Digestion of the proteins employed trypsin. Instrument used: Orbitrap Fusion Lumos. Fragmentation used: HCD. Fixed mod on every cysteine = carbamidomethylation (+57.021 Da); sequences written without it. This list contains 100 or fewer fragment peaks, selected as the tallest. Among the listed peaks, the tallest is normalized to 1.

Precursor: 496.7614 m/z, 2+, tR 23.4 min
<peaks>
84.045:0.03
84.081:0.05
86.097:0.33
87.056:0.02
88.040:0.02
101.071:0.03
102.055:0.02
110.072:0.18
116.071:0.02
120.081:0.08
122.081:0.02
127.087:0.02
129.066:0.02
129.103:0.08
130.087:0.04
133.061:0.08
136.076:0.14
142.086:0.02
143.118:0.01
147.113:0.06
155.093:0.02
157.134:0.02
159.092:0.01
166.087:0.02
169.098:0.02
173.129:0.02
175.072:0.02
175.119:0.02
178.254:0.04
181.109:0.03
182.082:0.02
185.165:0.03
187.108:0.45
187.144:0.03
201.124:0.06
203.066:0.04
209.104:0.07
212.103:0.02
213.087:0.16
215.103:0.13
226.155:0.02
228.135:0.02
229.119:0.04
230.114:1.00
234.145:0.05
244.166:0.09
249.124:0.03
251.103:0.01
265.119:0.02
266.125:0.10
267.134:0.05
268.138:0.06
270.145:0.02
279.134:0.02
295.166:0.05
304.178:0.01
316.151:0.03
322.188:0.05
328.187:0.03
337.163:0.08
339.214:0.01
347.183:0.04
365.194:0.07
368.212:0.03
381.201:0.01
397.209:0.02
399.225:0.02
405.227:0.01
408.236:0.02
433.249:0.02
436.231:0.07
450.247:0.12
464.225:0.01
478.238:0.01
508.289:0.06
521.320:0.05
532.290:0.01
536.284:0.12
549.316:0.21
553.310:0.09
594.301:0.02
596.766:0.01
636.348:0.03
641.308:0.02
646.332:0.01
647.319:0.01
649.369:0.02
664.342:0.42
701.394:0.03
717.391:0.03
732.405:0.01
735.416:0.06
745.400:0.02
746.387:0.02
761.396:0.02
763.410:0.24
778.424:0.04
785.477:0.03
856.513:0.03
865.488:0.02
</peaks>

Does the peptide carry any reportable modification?
No, none.

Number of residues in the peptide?
The peptide has 9 residues.

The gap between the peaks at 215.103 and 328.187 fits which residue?
The peaks are 113.084 apart, matching leucine or isoleucine (L/I) with residue mass 113.084.

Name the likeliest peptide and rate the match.
DVLAHQVPN
Probability correct: 99%

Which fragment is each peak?
- y1 +N, 133.061
- y2 +P, 230.114
- y5 +HQV, 594.301
- y7 +LA, 778.424
- b2 +DV, 215.103
- b3 +L, 328.187
- b4 +A, 399.225
- b5 +H, 536.284
- b6 +Q, 664.342
- b7 +V, 763.410
- y2-H2O, 212.103
- y2-NH3, 213.087
- y7-NH3, 761.396
- y7-NH3 2+, 381.201
- b6-H2O, 646.332
- b6-NH3, 647.319
- b7-H2O, 745.400
- b7-NH3, 746.387
- a1, 88.040
- a2, 187.108
- a5, 508.289
- a6, 636.348
- a7, 735.416
- internal-AH-CO, 181.109
- internal-AH, 209.104
- internal-QV, 228.135
- internal-HQ, 266.125
- internal-LAH, 322.188
- internal-AHQ, 337.163
- internal-HQV, 365.194
- internal-AHQV, 436.231
- internal-LAHQ, 450.247
- immonium Q-NH3, 84.045
- immonium L/I, 86.097
- immonium N, 87.056
- immonium Q, 101.071
- immonium H, 110.072

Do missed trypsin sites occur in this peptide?
Count: 0.